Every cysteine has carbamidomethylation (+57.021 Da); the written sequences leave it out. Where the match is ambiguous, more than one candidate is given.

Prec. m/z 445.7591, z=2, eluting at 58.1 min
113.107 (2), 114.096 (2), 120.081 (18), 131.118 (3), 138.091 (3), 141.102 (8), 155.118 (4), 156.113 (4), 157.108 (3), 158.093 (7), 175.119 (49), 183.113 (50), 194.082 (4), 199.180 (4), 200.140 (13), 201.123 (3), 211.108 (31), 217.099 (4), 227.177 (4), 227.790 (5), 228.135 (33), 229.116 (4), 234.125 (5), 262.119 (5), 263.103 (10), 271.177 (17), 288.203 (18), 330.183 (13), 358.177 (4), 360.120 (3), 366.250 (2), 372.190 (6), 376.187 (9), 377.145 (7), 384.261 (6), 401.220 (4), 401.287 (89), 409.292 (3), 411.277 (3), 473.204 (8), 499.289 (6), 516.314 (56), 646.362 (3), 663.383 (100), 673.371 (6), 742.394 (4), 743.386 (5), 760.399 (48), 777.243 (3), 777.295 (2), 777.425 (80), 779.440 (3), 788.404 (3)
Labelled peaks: 663.383 (y5), 401.287 (y3), 777.425 (y6), 516.314 (y4), 175.119 (y1), 760.399 (y6-17), 228.135 (b2), 211.108 (b2-17), 120.081 (F immonium), 288.203 (y2), 271.177 (y2-17), 200.140 (a2), 263.103 (internal-FD), 376.187 (internal-FDL), 473.204 (b4-17), 377.145 (internal-NFD), 158.093 (y1-17), 384.261 (y3-17), 499.289 (y4-17), 262.119 (internal-NF), 234.125 (internal-NF-28), 358.177 (b3-17), 229.116 (internal-DL), 227.177 (internal-LL), 199.180 (internal-LL-28), 646.362 (y5-17), 201.123 (internal-DL-28), 157.108 (y1-18)
Sequence: LNFDLLR
Match confidence: 0.99
Modified residues: none; Formula: C41H67N11O11; Precursor error: +1.7 ppm; Explained intensity: 81%; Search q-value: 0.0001; Species: Mus musculus; Measured neutral mass: 889.504 Da

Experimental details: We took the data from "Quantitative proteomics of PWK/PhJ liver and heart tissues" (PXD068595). The sample is from Mus musculus. Sample conditions: strain: PWK/PhJ; material: heart. Proteins were cut into peptides with trypsin. The instrument in this experiment was Orbitrap Exploris 480; ions were fragmented by HCD.